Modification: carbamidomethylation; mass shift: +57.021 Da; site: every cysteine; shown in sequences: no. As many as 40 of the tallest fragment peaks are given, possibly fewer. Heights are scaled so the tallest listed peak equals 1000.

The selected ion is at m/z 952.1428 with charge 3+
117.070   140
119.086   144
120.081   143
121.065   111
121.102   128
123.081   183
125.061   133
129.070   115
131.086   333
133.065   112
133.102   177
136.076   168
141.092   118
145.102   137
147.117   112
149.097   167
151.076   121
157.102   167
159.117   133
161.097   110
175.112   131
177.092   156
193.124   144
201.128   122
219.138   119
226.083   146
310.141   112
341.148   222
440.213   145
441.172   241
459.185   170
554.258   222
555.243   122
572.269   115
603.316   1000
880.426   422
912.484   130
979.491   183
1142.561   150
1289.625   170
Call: [+42.0106]-NSNTLLNLDPENVVFYVGGYPPDFK [40%]
Annotated peaks: 603.32 -> y_5 | 880.43 -> y_8 | 979.49 -> y_9 | 1142.56 -> y_10 | 1289.63 -> y_11 | 459.19 -> b_4 | 572.27 -> b_5 | 912.48 -> b_8 | 226.08 -> b_2-H2O | 441.17 -> b_4-H2O | 554.26 -> b_5-H2O | 555.24 -> b_5-NH3 | 310.14 -> internal-PPD | 341.15 -> internal-PEN | 440.21 -> internal-NLDP | 120.08 -> F immonium | 136.08 -> Y immonium

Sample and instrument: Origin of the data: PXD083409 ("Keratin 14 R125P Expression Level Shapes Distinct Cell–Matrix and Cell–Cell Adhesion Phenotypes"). Source species: Homo sapiens. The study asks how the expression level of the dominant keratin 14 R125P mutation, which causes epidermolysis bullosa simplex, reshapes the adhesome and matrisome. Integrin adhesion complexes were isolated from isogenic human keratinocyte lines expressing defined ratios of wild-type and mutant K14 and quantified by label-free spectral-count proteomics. Sample conditions: material: integrin adhesion complexes from keratinocytes; time: 72 h culture; extract: DTBP-crosslinked integrin adhesion complex isolation, in-gel trypsin digestion. Protease for the digest: trypsin. Note that the instrument was Q Exactive HF.